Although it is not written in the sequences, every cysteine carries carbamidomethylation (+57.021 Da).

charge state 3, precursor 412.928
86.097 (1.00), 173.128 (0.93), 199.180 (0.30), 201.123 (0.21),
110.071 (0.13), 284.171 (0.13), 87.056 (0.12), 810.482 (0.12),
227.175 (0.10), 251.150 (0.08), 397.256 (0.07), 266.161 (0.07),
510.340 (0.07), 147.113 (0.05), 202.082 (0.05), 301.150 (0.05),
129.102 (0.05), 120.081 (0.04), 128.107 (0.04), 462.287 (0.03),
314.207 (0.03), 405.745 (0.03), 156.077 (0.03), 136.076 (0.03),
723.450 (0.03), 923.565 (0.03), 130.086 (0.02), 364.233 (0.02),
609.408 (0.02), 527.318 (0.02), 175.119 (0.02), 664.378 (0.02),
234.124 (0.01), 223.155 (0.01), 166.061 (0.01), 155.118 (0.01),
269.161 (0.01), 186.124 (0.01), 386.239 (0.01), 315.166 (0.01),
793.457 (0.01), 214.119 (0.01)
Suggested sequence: SLILSNVILHK [99%]
Mods: none
Chemical formula: C57H101N15O15
Backbone bonds with an ion: 9 of 10
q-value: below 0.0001
Source protein: Nucleoid-associated protein VSAL_I1059 (VSAL_I1059, B6EIV0)
Taxon: Aliivibrio salmonicida
Precursor neutral mass: 1235.762 Da
Ions assigned:
* 86.097 = L/I immonium
* 87.056 = N immonium
* 110.071 = H immonium
* 129.102 = y1-H2O+
* 130.086 = y1-NH3+
* 147.113 = y1+
* 173.128 = a2+
* 186.124 = int. NV-CO
* 199.180 = int. LI-CO
* 201.123 = b2+
* 202.082 = int. SN
* 214.119 = int. NV
* 223.155 = int. LH-CO
* 227.175 = int. LI
* 251.150 = int. LH
* 266.161 = y2-H2O+
* 284.171 = y2+
* 301.150 = int. SNV
* 314.207 = b3+
* 315.166 = int. LSN
* 364.233 = int. ILH
* 397.256 = y3+
* 405.745 = y7++
* 462.287 = y8++
* 510.340 = y4+
* 609.408 = y5+
* 723.450 = y6+
* 793.457 = y7-NH3+
* 810.482 = y7+
* 923.565 = y8+

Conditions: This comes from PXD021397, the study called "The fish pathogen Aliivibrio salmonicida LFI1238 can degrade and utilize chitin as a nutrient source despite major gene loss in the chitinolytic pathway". The sample was obtained from Aliivibrio salmonicida LFI1238. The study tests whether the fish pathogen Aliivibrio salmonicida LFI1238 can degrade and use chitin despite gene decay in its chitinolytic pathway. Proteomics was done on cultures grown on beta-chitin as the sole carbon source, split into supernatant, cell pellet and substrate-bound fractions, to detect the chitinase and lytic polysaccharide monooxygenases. Recorded for this sample: strain: LFI1238; medium: minimal medium with 1% beta-chitin as sole carbon source; time: mid-exponential phase. Digest: trypsin. How were the spectra acquired? On Q Exactive, using HCD.